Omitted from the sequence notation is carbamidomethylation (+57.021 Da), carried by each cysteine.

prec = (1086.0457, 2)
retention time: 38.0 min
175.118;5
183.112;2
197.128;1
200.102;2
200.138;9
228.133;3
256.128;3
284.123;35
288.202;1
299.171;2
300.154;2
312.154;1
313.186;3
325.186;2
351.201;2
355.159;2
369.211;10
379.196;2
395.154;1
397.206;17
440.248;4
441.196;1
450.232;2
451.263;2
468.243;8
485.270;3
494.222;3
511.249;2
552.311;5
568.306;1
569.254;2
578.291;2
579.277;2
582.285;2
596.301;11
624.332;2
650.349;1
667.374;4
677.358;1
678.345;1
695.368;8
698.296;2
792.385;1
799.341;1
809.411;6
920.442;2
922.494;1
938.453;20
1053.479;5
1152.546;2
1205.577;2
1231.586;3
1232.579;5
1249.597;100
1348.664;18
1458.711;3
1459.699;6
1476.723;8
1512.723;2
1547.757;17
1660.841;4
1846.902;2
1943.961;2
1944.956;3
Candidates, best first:
  NLPGEIAQVPVDEQETYLR, 99%
PTMs: none
Elemental formula: C95H151N25O33
Share of listed intensity explained: 89%
Species: Flavobacterium johnsoniae
Order taken from the database: N1-L2, G4-E5, Q14-E15
Fragment ions:
175.118;5 [y1]
183.112;2 [?]
197.128;1 [internal VP]
200.102;2 [internal AQ]
200.138;9 [a2]
228.133;3 [b2]
256.128;3 [?]
284.123;35 [internal PGE]
288.202;1 [y2]
299.171;2 [internal AQV]
300.154;2 [internal GEI]
312.154;1 [internal PVD]
313.186;3 [internal IAQ]
325.186;2 [b3]
351.201;2 [?]
355.159;2 [?]
369.211;10 [?]
379.196;2 [?]
395.154;1 [?]
397.206;17 [internal LPGE]
440.248;4 [?]
441.196;1 [internal PVDE]
450.232;2 [?]
451.263;2 [y3]
468.243;8 [internal PGEIA]
485.270;3 [?]
494.222;3 [b5-NH3]
511.249;2 [b5]
552.311;5 [y4]
568.306;1 [?]
569.254;2 [internal PVDEQ]
578.291;2 [?]
579.277;2 [?]
582.285;2 [?]
596.301;11 [internal PGEIAQ]
624.332;2 [b6]
650.349;1 [?]
667.374;4 [a7]
677.358;1 [b7-H2O]
678.345;1 [b7-NH3]
695.368;8 [b7]
698.296;2 [internal PVDEQE]
792.385;1 [y6-NH3]
799.341;1 [?]
809.411;6 [y6]
920.442;2 [y7-H2O]
922.494;1 [b9]
938.453;20 [y7]
1053.479;5 [y8]
1152.546;2 [y9]
1205.577;2 [?]
1231.586;3 [y10-H2O]
1232.579;5 [y10-NH3]
1249.597;100 [y10]
1348.664;18 [y11]
1458.711;3 [y12-H2O]
1459.699;6 [y12-NH3]
1476.723;8 [y12]
1512.723;2 [?]
1547.757;17 [y13]
1660.841;4 [y14]
1846.902;2 [y16]
1943.961;2 [y17]
1944.956;3 [y17 M+1]

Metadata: This one is from Flavobacterium johnsoniae UW101. Sample conditions: strain: UW101; material: soluble fraction; extract: SDS-PAGE gel bands, trypsin digest. Cleaved with trypsin. Which instrument? Orbitrap Fusion Lumos.